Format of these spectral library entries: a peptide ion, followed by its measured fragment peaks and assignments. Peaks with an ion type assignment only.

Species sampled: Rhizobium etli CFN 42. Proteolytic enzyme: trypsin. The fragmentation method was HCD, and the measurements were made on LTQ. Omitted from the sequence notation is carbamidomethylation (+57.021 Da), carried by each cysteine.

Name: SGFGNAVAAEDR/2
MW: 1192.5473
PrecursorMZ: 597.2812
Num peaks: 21
120.081 57 immonium F
143.118 11 internal AV-CO
171.113 8 internal AV
175.119 41 y1
290.147 18 y2
292.130 9 b3
319.141 6 internal FGN
390.178 6 internal FGNA
419.191 8 y3
446.168 28 b5-NH3
490.226 23 y4
516.220 6 b6-H2O
517.204 15 b6-NH3
534.231 11 b6
561.264 100 y5
588.277 17 p-H2O++
660.332 86 y6
731.370 46 y7
845.413 26 y8
885.409 6 y9-NH3
902.431 72 y9
Reliability: firm, 99%

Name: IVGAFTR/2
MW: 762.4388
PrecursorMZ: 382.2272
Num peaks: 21
120.081 7 immonium F
158.093 4 y1-NH3
175.119 12 y1
185.165 48 a2
213.160 7 b2
221.129 1 internal FT-CO
228.135 1 internal VGA
231.113 1 internal FT-H2O
249.124 2 internal FT
259.141 8 y2-NH3
270.182 2 b3
276.135 3 internal GAF
276.167 2 y2
377.183 2 internal GAFT
406.210 4 y3-NH3
423.236 4 y3
494.273 4 y4
533.285 1 y5-H2O
534.267 4 y5-NH3
551.295 100 y5
650.363 31 y6
Reliability: firm, 99%